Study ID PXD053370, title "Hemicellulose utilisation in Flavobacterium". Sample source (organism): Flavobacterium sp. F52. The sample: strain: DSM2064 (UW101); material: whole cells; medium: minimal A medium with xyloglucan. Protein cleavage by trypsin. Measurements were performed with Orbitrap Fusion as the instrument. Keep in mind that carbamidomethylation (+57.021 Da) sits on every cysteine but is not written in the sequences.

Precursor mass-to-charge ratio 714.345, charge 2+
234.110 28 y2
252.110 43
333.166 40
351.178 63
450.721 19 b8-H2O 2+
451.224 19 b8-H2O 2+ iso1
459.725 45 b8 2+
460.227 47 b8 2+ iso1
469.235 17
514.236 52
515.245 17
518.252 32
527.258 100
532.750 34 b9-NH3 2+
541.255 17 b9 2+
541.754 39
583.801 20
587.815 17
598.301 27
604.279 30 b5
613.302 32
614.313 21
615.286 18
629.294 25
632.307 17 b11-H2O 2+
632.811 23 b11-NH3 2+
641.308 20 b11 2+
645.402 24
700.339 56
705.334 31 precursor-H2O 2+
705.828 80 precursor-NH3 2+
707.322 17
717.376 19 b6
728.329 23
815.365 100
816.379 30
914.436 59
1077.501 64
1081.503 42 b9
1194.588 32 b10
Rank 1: DTIHHLNSYISQ, fairly confident; or HNVYVNAGFYSR as its M+1 isotope, doubtful
Modified residues: none
Formula: C62H94N18O21
Calculated mass: 1426.6841 Da
Intensity explained: 35%
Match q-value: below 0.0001